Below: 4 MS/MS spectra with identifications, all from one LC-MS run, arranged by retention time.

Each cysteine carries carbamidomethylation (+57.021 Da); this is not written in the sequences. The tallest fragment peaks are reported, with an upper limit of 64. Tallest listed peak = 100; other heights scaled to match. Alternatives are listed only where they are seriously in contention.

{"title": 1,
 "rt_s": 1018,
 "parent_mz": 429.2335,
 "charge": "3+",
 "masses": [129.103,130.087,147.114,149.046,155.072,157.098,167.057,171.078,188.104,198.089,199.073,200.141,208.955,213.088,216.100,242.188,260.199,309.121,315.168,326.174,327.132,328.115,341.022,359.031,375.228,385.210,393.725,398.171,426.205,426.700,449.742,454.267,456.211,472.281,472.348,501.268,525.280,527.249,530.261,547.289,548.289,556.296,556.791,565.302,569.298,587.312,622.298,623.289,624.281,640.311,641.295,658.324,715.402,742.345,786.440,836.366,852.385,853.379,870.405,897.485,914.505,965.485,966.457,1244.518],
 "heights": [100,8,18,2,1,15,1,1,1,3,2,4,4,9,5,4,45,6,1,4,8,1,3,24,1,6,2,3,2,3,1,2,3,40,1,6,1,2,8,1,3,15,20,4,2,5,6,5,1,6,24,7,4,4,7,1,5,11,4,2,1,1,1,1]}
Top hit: GVQSQAKDPDLK
Estimated confidence: very strong, 99%
Protein match: Putative methyltransferase NSUN7 (NSUN7, Q8NE18)
Annotation: y1 at 147.114, y2 at 260.199, y3 at 375.228, y4 at 472.281, y5 at 587.312, y6 at 715.402, y7 at 786.440, y7^2 at 393.725, y8 at 914.505, y9^2 at 501.268, y10^2 at 565.302, b2 at 157.098, y1-17 at 130.087, y2-18 at 242.188, y4-18 at 454.267, y5-18 at 569.298, y7-17^2 at 385.210, y8-17 at 897.485, y10-18^2 at 556.296, y10-17^2 at 556.791, a2 at 129.103, internal QS-28 at 188.104, internal QS-18 at 198.089, internal AK at 200.141, internal DP at 213.088, internal QS at 216.100, internal VQS at 315.168, internal PDL at 326.174, internal DPD at 328.115, internal KDPD at 456.211

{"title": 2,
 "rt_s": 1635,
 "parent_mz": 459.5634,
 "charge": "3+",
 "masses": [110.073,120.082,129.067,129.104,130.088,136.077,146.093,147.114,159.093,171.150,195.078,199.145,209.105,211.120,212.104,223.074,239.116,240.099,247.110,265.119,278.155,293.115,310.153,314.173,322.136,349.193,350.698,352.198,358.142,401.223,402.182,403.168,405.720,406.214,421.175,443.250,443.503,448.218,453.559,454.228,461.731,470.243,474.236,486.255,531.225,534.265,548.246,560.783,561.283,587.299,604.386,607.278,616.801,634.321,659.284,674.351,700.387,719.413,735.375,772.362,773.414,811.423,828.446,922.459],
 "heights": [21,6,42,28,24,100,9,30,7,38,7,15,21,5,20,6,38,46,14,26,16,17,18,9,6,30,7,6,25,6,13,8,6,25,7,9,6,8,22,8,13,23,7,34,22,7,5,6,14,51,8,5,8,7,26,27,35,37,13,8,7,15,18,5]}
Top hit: QQYEQLTHAMK
Estimated confidence: very strong, 99%
Protein match: Putative methyltransferase NSUN7 (NSUN7, Q8NE18)
Annotation: y1 at 147.114, y2 at 278.155, y3 at 349.193, y4 at 486.255, y5 at 587.299, y6 at 700.387, y6^2 at 350.698, y7 at 828.446, y9^2 at 560.783, y1-18 at 129.104, y1-17 at 130.088, y7-17 at 811.423, y7-18^2 at 405.720, y7-17^2 at 406.214, y8-18^2 at 470.243, b2-18 at 239.116, b2-17 at 240.099, b3-18 at 402.182, b3-17 at 403.168, b4-18 at 531.225, b5-18 at 659.284, b6-18 at 772.362, b10-17^2 at 607.278, precursor-18^3 at 453.559, internal HA at 209.105, internal YE-28 at 265.119, internal YE at 293.115, internal THA at 310.153, internal LTH at 352.198, internal QYE at 421.175, immonium H at 110.073, immonium Y at 136.077

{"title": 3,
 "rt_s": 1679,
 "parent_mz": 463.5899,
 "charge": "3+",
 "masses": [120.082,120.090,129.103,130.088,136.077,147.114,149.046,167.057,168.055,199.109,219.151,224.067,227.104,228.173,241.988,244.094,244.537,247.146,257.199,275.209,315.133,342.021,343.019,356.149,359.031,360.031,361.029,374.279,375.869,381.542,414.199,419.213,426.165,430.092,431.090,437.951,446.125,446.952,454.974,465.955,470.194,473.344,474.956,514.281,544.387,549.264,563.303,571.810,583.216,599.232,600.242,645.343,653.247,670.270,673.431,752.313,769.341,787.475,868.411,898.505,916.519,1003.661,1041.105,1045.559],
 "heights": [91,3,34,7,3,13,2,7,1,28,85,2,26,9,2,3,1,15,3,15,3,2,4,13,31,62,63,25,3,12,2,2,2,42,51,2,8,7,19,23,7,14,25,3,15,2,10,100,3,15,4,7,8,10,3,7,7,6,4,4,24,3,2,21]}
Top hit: VFPEENEAVVKK
Estimated confidence: very strong, 99%
Protein match: Putative methyltransferase NSUN7 (NSUN7, Q8NE18)
Annotation: y1 at 147.114, y2 at 275.209, y3 at 374.279, y4 at 473.344, y5 at 544.387, y6 at 673.431, y7 at 787.475, y8 at 916.519, y9 at 1045.559, y10^2 at 571.810, y10^3 at 381.542, y11^2 at 645.343, b2 at 247.146, y1-18 at 129.103, y1-17 at 130.088, y2-18 at 257.199, y8-18 at 898.505, y9-18^2 at 514.281, y10-17^2 at 563.303, a2 at 219.151, internal PE-28 at 199.109, internal PE at 227.104, internal VK at 228.173, internal EN at 244.094, internal NEA at 315.133, internal PEE at 356.149, internal NEAV at 414.199, internal PEEN at 470.194, internal PEENE at 599.232, internal PEENEA at 670.270, immonium F at 120.082

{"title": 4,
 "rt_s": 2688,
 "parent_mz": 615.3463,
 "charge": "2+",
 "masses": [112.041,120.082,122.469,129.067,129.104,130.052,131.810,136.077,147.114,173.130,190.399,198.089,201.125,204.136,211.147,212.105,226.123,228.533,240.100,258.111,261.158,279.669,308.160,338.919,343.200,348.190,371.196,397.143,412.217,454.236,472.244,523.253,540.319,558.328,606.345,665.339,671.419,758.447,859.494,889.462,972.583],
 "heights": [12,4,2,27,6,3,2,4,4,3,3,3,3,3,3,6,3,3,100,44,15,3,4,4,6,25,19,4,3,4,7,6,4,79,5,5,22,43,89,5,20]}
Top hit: [Acetyl]-SQLTSLPLSGGK
Estimated confidence: very strong, 99%
Protein match: Putative methyltransferase NSUN7 (NSUN7, Q8NE18)
Annotation: y1 at 147.114, y2 at 204.136, y3 at 261.158, y4 at 348.190, y6 at 558.328, y6^2 at 279.669, y7 at 671.419, y8 at 758.447, y9 at 859.494, y10 at 972.583, b1 at 130.052, b2 at 258.111, b3 at 371.196, b4 at 472.244, y1-18 at 129.104, y6-18 at 540.319, b2-18 at 240.100, b4-18 at 454.236, a3 at 343.200, precursor-18^2 at 606.345, internal SL-28 at 173.130, internal SL at 201.125, internal LP at 211.147

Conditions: Species sampled: Homo sapiens. Peptides were fragmented with HCD.